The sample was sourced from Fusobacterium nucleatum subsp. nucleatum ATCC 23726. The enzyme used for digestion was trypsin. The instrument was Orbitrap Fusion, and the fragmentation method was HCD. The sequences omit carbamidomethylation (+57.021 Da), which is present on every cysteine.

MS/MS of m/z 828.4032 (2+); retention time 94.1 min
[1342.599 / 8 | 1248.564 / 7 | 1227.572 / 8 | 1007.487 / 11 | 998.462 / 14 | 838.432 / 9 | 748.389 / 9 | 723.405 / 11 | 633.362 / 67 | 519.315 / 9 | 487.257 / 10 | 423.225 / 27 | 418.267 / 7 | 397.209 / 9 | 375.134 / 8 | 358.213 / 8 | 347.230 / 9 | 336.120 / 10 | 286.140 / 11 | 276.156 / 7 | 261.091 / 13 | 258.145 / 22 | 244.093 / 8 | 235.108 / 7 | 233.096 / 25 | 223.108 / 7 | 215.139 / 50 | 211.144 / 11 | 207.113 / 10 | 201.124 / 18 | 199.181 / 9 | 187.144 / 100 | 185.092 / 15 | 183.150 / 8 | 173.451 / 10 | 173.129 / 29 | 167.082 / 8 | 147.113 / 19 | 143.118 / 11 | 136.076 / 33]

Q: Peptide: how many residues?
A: 14 residues in total.

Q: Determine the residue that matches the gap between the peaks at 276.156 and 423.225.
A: The residue mass of phenylalanine (F) is 147.068, which matches the gap of 147.069.

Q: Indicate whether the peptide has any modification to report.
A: No, none.

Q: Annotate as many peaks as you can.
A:
136.076	imm(Y)
147.113	y1
183.150	internal PI-CO
187.144	a2
211.144	internal PI
215.139	b2
244.093	internal QD
258.145	y2-H2O
276.156	y2
336.120	internal DGY
358.213	internal PIF
375.134	internal MQD
423.225	y3
487.257	internal PIFE
633.362	y5
748.389	y6
1007.487	y8
1227.572	y10
1342.599	y11

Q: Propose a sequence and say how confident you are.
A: TLVDGYMQDPIFEK [99%]

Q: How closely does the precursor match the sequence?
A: Theoretical m/z = 828.4029, thus error = +0.4 ppm.

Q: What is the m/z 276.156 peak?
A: Assignment for m/z 276.156: y2, i.e. the last 2 residues (EK), charge 1+.